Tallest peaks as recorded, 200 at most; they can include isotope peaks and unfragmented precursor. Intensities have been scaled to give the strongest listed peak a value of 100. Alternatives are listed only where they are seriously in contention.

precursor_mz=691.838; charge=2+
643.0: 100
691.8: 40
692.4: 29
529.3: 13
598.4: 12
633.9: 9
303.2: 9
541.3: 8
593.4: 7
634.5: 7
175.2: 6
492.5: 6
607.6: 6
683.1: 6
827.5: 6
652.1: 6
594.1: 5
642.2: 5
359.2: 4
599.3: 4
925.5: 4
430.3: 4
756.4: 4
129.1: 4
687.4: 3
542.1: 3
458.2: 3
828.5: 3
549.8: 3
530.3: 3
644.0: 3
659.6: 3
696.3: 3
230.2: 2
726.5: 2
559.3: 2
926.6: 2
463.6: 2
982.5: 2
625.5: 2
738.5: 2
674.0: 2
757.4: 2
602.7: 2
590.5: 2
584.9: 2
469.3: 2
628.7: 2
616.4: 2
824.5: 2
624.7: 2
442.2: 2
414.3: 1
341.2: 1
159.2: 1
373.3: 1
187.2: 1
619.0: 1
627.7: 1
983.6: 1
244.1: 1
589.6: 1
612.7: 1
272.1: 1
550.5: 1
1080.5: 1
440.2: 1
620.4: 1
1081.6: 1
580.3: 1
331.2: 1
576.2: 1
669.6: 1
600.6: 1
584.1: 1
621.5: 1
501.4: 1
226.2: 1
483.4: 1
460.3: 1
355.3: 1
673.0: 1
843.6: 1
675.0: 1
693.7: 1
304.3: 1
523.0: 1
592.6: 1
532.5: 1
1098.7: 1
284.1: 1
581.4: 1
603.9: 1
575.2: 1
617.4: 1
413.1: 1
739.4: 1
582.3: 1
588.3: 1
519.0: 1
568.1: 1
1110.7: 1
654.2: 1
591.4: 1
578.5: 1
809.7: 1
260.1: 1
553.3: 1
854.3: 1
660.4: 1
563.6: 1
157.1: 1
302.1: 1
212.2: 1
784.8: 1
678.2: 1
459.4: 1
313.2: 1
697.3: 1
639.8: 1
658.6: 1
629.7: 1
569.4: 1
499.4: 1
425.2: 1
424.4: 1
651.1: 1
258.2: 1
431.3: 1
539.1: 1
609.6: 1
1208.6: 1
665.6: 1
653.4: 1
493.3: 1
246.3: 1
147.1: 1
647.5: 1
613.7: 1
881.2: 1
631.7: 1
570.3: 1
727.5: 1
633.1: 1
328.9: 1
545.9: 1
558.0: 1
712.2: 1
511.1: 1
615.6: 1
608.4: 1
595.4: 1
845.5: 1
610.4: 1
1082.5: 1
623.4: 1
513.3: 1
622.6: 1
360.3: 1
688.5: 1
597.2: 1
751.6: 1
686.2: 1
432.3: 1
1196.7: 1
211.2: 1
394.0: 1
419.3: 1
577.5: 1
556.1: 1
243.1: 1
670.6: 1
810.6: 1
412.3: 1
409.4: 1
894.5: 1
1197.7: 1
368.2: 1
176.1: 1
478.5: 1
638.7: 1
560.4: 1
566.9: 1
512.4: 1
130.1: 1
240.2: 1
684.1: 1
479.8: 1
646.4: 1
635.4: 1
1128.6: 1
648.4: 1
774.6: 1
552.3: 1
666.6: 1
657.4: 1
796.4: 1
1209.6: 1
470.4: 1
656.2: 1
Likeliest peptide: VSGSQPSILTAS(ph)R (weak); VSGSQPSILT(ph)ASR (very weak); VSDGVTKS(ph)PEKR (very weak)
Peaks accounted for under the best match: 175.2 is y(1), 303.2 is a(4), 529.3 is y(5)-H3PO4, 530.3 is y(5)-H3PO4+i, 549.8 is y(11)-H3PO4²⁺, 593.4 is y(12)-H3PO4²⁺, 643.0 is precursor-H3PO4²⁺, 756.4 is b(8), 757.4 is b(8)+i, 827.5 is y(7), 828.5 is y(7)+i

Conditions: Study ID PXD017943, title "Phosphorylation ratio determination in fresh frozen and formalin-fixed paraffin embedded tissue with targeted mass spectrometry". Sample from Homo sapiens. Spectra from Orbitrap Fusion Lumos. The fragment scans are low resolution (about ±0.5 m/z).